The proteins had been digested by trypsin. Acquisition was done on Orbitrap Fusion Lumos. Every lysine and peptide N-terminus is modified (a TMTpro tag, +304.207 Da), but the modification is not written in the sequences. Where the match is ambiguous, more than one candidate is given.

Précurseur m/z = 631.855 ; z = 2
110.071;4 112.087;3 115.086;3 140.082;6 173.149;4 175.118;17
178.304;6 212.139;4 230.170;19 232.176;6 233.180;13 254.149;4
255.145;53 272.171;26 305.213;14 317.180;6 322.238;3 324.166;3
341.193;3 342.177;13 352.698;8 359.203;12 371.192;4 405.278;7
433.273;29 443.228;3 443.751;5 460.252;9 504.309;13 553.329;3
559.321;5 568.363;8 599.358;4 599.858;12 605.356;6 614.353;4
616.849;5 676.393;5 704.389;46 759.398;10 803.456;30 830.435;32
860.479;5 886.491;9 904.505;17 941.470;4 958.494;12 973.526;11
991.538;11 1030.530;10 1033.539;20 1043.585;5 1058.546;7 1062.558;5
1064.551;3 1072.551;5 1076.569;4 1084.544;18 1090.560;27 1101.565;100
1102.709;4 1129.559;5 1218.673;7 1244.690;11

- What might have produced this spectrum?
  {"QAEAVTSPR": "99%"}

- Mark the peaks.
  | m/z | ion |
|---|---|
| 112.087 | R-NH3 immonium |
| 175.118 | y1 |
| 255.145 | y2-NH3 |
| 272.171 | y2 |
| 305.213 | intact tag |
| 341.193 | y3-H2O |
| 342.177 | y3-NH3 |
| 359.203 | y3 |
| 371.192 | internal AEAV |
| 405.278 | a1 |
| 433.273 | b1 |
| 443.228 | y4-NH3 |
| 460.252 | y4 |
| 504.309 | b2 |
| 559.321 | y5 |
| 605.356 | a3 |
| 676.393 | a4 |
| 704.389 | b4 |
| 759.398 | y7 |
| 803.456 | b5 |
| 830.435 | y8 |
| 886.491 | b6-H2O |
| 904.505 | b6 |
| 973.526 | b7-H2O |
| 991.538 | b7 |